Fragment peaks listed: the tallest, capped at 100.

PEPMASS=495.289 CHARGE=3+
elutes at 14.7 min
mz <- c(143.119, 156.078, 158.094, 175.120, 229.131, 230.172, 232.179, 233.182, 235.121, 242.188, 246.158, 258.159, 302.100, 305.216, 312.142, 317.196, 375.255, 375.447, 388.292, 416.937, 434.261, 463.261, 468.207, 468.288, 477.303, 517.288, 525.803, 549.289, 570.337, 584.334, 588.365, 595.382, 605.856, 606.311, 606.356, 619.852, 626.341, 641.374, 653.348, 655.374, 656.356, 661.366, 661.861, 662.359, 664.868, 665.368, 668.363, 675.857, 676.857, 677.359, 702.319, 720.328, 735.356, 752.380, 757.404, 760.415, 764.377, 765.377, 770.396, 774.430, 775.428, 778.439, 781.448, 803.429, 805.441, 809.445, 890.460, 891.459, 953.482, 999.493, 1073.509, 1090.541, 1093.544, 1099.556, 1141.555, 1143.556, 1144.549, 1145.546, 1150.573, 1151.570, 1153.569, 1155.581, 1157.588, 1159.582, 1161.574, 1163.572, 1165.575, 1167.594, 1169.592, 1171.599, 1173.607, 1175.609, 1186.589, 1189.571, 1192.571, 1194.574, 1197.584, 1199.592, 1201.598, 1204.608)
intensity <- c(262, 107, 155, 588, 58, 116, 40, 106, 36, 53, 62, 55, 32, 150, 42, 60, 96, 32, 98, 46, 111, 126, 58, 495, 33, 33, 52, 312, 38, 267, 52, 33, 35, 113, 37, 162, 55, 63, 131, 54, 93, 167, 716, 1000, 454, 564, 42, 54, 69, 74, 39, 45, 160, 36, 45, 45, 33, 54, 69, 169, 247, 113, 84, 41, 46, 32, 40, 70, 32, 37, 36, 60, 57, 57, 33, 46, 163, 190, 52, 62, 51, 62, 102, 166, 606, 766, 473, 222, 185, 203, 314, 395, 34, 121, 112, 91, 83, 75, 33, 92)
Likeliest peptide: [TMTpro]-EDGEK[TMTpro]AAR, confident
Calculated monoisotopic mass: 1482.8288 Da
Explained intensity: 21%
Bonds covered: 7 of 7
Order taken from the database: none
Matched peaks: {"y(1)": 175.120, "y(2)": 246.158, "y(3)": 317.196, "y(4) 2+": 375.255, "y(6) 2+": 468.288, "y(7) 2+": 525.803, "b(1)": 434.261, "b(2)": 549.289, "b(3)": 606.311, "b(4)": 735.356, "b(5) 2+": 584.334, "b(6) 2+": 619.852, "b(7) 2+": 655.374, "y(1)-NH3": 158.094, "y(2)-NH3": 229.131, "y(7)-NH3 2+": 517.288, "whole tag": 305.216}

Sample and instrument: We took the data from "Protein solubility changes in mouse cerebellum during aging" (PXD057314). Source organism: Mus musculus. Recorded for this sample: run type: fraction series; material: cerebellum; fraction: 42. Digest: trypsin. Fragmentation: HCD; instrument: Orbitrap Exploris 480.